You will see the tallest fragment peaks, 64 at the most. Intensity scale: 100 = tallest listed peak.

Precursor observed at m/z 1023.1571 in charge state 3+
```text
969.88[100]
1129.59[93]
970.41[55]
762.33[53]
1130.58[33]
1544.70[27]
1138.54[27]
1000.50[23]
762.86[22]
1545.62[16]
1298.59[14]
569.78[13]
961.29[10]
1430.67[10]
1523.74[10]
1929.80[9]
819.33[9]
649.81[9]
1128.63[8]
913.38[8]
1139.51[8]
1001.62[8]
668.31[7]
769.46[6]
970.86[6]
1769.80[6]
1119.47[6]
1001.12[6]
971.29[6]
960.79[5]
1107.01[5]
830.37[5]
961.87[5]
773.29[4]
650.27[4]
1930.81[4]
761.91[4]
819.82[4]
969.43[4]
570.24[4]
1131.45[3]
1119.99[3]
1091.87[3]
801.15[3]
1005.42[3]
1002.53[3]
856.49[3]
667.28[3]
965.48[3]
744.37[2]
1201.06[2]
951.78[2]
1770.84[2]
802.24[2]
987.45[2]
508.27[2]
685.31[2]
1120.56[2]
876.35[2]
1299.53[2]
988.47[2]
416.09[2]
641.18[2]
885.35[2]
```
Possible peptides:
1. [+304.2071]-SFQYGIEPGM[+15.9949]NPGAC[+57.0215]PQGSTC[+57.0215]GK[+304.2071]	0.95
PTMs: a TMTpro tag on the N-terminus, oxidation on M10, carbamidomethylation on C15, carbamidomethylation on C21 and a TMTpro tag on K23; Formula: C118[13C]14H205N31[15N]4O42S3; Monoisotopic mass: 3066.4495 Da; Precursor error: +0.0 ppm; Bonds covered: 14 of 22; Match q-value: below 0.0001; Observed mass: 3066.449 Da
Peaks accounted for:
508.27,y2
668.31,y3
769.46,y4
856.49,y5
913.38,y6
1138.54,y8
569.78,y8^2
1298.59,y9
649.81,y9^2
685.31,y10^2
1523.74,y12
762.33,y12^2
819.33,y13^2
969.88,y16^2
1119.47,y19^2
667.28,b3
830.37,b4
1000.50,b6
1129.59,b7
1430.67,b10
1544.70,b11
1769.80,b14
885.35,b14^2
1929.80,b15
965.48,b15^2
876.35,b14-H2O^2
961.29,y16-H2O^2 or y16-NH3^2
1130.58,b7 13C
1139.51,y8 13C
1299.53,y9 13C
1545.62,b11 13C
1770.84,b14 13C
1930.81,b15 13C

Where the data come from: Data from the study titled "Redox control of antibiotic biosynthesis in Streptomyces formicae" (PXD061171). This one is from Streptomyces formicae. Conditions of this sample: material: whole-cell biomass; medium: SFM agar; time: 5 days growth. Protease: trypsin. MS instrument: Orbitrap Eclipse | fragmentation: CID. Fragments were measured at unit resolution, so match them within 0.5 m/z.